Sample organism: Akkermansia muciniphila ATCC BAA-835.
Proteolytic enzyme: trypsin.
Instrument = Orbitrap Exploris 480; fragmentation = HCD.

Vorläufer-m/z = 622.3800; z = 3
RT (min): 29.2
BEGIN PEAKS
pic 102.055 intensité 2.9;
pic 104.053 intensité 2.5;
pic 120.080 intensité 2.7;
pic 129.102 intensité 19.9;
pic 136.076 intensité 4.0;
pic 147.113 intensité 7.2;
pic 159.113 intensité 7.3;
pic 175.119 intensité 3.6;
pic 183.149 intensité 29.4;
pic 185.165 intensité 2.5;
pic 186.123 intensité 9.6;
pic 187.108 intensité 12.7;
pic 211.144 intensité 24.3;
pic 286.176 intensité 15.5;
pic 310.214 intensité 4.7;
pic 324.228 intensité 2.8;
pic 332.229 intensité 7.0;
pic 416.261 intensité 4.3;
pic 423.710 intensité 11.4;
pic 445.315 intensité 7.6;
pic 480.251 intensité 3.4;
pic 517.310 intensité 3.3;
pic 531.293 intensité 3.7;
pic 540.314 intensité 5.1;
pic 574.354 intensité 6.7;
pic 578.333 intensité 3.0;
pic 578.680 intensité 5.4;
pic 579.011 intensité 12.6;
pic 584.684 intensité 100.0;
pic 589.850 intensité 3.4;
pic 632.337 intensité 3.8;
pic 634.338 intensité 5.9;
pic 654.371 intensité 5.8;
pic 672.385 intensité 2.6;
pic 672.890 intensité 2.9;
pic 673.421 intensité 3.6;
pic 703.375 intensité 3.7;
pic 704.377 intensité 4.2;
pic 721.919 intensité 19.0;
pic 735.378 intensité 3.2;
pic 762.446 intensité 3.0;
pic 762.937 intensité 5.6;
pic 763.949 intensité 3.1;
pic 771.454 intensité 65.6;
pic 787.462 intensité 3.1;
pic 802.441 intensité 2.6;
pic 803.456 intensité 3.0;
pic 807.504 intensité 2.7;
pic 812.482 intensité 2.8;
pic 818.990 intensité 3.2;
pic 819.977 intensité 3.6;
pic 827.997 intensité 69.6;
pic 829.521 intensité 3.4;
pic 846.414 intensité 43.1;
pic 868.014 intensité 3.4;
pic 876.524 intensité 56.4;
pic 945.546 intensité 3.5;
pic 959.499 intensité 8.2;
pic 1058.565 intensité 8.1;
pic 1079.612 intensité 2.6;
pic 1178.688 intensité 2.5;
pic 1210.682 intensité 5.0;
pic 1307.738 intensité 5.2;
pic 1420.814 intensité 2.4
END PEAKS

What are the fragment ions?
147.113 is y1+, 332.229 is y3+, 445.315 is y4+, 574.354 is y5+, 673.421 is y6+, 787.462 is y7+, 672.385 is y12++, 721.919 is y13++, 771.454 is y14++, 827.997 is y15++, 876.524 is y16++, 584.684 is y16+++, 211.144 is b2+, 324.228 is b3+, 1420.814 is b13+, 129.102 is y1-H2O+, 762.446 is y14-H2O++, 762.937 is y14-NH3++, 818.990 is y15-H2O++, 868.014 is y16-NH3++, 183.149 is a2+, 186.123 is internal-GK, 310.214 is internal-PLV, 102.055 is immonium E, 672.890 is y12++ isotope

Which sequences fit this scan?
IPLVVRLEGTNVEIGKK (high)
Another precursor seems to contribute: SVVLPDNMTIR/2 at m/z 622.84, with 175.119 is y1+, 187.108 is b2+, 286.176 is b3+, 634.338 is y5+, 846.414 is y7+, 959.499 is y8+, 1058.565 is y9+